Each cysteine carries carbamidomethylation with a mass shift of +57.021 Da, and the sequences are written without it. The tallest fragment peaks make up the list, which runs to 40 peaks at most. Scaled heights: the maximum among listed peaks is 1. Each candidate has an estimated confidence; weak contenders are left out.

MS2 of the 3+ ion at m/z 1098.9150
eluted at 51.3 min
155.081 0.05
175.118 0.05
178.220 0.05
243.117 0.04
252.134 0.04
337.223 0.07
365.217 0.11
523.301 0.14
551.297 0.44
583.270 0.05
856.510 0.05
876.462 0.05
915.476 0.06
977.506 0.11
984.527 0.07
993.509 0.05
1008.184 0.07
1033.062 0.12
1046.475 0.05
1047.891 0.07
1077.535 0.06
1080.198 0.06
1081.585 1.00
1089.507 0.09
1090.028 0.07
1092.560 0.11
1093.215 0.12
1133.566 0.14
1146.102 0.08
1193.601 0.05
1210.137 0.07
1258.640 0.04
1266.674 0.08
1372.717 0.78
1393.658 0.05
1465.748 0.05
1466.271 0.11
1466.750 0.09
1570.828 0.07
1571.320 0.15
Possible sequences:
#1 GPPLWPDLQEPPPPGTSSQIRSPLLCDVIK [90%]
Modifications: only the fixed ones; Elemental formula: C149H236N38O44S; Precursor mass error: +3.4 ppm; Matched intensity: 71%; Bonds covered: 10 of 29
Identified fragments: 984.527 -> y18²⁺; 1033.062 -> y19²⁺; 1081.585 -> y20²⁺; 1146.102 -> y21²⁺; 1210.137 -> y22²⁺; 1266.674 -> y23²⁺; 1372.717 -> y25²⁺; 1465.748 -> y26²⁺; 1570.828 -> y28²⁺; 155.081 -> b2; 252.134 -> b3; 365.217 -> b4; 551.297 -> b5; 876.462 -> b8; 1133.566 -> b10; 337.223 -> a4; 523.301 -> a5; 583.270 -> internal-PDLQE; 1571.320 -> y28²⁺+i

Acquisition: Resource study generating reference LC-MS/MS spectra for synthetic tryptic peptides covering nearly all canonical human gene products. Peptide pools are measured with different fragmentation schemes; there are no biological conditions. Sample conditions: run type: standard. Which fragmentation method? HCD. Sample: chemically synthesised peptides.